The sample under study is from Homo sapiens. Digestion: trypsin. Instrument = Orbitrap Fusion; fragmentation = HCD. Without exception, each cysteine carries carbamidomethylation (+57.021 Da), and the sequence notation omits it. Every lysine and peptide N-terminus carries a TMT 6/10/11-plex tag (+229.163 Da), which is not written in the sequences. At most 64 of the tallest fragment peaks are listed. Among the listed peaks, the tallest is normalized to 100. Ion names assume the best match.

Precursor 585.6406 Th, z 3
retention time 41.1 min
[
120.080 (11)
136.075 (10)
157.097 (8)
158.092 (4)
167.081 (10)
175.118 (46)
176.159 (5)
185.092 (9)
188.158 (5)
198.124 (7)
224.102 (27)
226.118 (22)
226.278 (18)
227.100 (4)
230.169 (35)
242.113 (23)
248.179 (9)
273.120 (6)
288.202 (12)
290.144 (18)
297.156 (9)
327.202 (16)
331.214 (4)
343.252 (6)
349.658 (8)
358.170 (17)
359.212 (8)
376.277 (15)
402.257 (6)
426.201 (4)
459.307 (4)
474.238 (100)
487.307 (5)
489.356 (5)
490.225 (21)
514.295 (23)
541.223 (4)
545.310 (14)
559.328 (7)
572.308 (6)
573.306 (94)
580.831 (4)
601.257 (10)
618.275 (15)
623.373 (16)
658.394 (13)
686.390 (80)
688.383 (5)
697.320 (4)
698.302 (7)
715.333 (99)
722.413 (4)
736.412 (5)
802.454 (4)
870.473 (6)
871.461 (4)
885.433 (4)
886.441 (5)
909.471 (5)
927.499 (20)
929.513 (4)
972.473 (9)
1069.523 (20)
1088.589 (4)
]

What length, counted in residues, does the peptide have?
The peptide has 14 residues.

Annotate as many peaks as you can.
175.118 -> y1 +R | 290.144 -> y2 +D | 490.225 -> y4 +AE | 715.333 -> y6 +PQ | 358.170 -> y6(2+) | 885.433 -> y8 +GI | 972.473 -> y9 +S | 1069.523 -> y10 +P | 359.212 -> b1 +E | 474.238 -> b2 +D | 573.306 -> b3 +V | 686.390 -> b4 +I | 870.473 -> b6 +PS | 927.499 -> b7 +G | 158.092 -> y1-NH3 | 273.120 -> y2-NH3 | 601.257 -> y5-NH3 | 697.320 -> y6-H2O | 698.302 -> y6-NH3 | 349.658 -> y6-NH3(2+) | 331.214 -> a1 | 545.310 -> a3 | 658.394 -> a4 | 157.097 -> internal PS-CO | 167.081 -> internal PS-H2O | 185.092 -> internal PS | 198.124 -> internal PQ-CO | 224.102 -> internal PSG-H2O | 226.118 -> internal PQ | 242.113 -> internal PSG | 297.156 -> internal PQA | 541.223 -> internal PQAED | 230.169 -> tag ion | 886.441 -> y8 13C

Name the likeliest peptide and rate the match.
1) EDVIPSGIPQAEDR, confident